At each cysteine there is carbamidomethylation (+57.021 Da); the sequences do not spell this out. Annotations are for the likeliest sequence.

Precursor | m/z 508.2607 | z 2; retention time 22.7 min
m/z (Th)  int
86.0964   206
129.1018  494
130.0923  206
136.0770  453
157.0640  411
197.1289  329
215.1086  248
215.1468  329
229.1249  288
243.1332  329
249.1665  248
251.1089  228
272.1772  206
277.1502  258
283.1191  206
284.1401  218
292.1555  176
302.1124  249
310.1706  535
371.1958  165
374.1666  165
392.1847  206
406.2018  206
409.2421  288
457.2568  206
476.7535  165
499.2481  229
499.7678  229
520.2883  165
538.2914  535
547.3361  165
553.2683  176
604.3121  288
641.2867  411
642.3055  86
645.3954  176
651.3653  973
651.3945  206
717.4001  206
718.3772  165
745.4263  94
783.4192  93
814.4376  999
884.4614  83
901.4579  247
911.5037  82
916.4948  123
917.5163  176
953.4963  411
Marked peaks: no ion series assigned
Plausible peptides: unidentified
Observed mass: 1014.507 Da

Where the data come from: The sample under study is from Schistosoma haematobium. The sample: run type: fraction series; strain: Egyptian strain; extract: OFFGEL fraction, trypsin digest; fraction: 5. The enzyme used for digestion was trypsin. Acquired on TripleTOF 5600.